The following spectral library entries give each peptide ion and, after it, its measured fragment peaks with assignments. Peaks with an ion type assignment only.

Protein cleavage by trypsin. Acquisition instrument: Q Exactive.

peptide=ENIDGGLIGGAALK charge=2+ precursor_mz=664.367
102.056   30 = a1
129.103   33 = y1-H2O
130.087   22 = y1-NH3
147.113   57 = y1
186.088   13 = int GGA
200.103   6 = int GAA
200.140   16 = int NI-CO
216.099   18 = a2
226.083   100 = b2-H2O
227.066   13 = b2-NH3
228.135   16 = int NI
230.078   20 = int DGG
242.187   6 = y2-H2O
244.093   95 = b2
257.125   35 = int GGAA
260.198   47 = y2
299.172   7 = int IGGA
331.235   24 = y3
339.168   11 = b3-H2O
343.162   33 = int NID
402.271   14 = y4
454.196   5 = b4-H2O
459.294   24 = y5
511.215   6 = b5-H2O
516.316   85 = y6
568.238   11 = b6-H2O
629.400   54 = y7
742.483   11 = y8
856.529   56 = y10
953.542   5 = y11-H2O
971.555   76 = y11
1084.640   10 = y12
Chance of being right: 99%

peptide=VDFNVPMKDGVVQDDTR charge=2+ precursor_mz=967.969
120.081   25 = F immonium
158.092   1 = y1-NH3
175.119   5 = y1
186.124   4 = int NV-CO
187.108   3 = a2
201.106   5 = int PM-CO
214.119   3 = int NV
215.103   9 = b2
229.101   3 = int PM
234.124   3 = int FN-CO
259.141   2 = y2-NH3
262.119   20 = int FN
276.168   42 = y2
357.197   4 = int PMK
361.187   2 = int FNV
362.171   8 = b3
377.147   10 = int DFN
391.194   8 = y3
448.221   4 = a4
458.201   2 = b4-H2O
459.187   2 = b4-NH3
472.226   3 = int PMKD
476.215   18 = b4
506.224   3 = y4
547.292   2 = a5
575.285   4 = b5
628.310   3 = int PMKDGV
634.282   4 = y5
733.349   7 = y6
872.413   1 = y8-NH3
889.441   31 = y8
987.436   1 = y9-NH3
1004.464   16 = y9
1132.565   10 = y10
1263.600   3 = y11
1342.638   2 = y12-H2O
1343.630   4 = y12-NH3
1360.657   100 = y12
1459.716   5 = y13
Chance of being right: 99%